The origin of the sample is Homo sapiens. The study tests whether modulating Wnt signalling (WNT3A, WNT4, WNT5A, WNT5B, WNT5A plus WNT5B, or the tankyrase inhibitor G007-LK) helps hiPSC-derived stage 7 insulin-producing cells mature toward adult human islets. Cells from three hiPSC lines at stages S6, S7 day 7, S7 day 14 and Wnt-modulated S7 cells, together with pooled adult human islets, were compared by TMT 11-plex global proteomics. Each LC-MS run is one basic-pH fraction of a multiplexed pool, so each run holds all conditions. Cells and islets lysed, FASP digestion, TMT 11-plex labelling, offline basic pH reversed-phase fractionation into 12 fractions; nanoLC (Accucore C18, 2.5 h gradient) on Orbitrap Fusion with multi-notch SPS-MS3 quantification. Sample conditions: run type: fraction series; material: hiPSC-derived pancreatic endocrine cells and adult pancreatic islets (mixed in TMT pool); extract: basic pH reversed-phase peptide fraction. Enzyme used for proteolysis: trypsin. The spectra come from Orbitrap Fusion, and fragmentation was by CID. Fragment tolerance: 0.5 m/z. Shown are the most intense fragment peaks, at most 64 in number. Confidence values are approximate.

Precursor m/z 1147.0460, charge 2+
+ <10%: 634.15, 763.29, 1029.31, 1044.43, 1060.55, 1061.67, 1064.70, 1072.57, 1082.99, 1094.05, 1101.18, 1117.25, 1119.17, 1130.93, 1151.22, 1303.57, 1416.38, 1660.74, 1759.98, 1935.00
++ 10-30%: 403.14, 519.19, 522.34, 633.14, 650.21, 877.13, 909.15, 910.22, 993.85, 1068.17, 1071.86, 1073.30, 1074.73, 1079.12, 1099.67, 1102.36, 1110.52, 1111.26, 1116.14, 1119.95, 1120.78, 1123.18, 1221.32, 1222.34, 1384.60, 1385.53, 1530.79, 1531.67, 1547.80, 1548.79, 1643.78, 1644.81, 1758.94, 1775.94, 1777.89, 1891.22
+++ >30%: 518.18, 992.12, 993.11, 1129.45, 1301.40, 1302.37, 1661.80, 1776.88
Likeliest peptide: (+229.16)-EYQLNDSAAYYLN(+0.98)DLDR, 98%
Modifications: a TMT 6/10/11-plex tag on the N-terminus and deamidation on N13; Theoretical neutral mass: 2292.0749 Da; Mass error: +1.1 ppm; Matched intensity: 36%; Bonds covered: 12 of 16; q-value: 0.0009; Precursor neutral mass: 2292.077 Da; Order not fixed by the main ion series: S7-A9, L15-R17
Peak annotations: 403.14: y3; 518.18: y4; 909.15: y7; 1072.57: y8; 1301.40: y11; 1416.38: y12; 1643.78: y14; 1935.00: y16; 522.34: b2; 650.21: b3; 763.29: b4; 992.12: b6; 1384.60: b10; 1547.80: b11; 1660.74: b12; 1775.94: b13; 633.14: y5 or b3-NH3; 519.19: y4+i; 993.11: b6+i; 1644.81: y14+i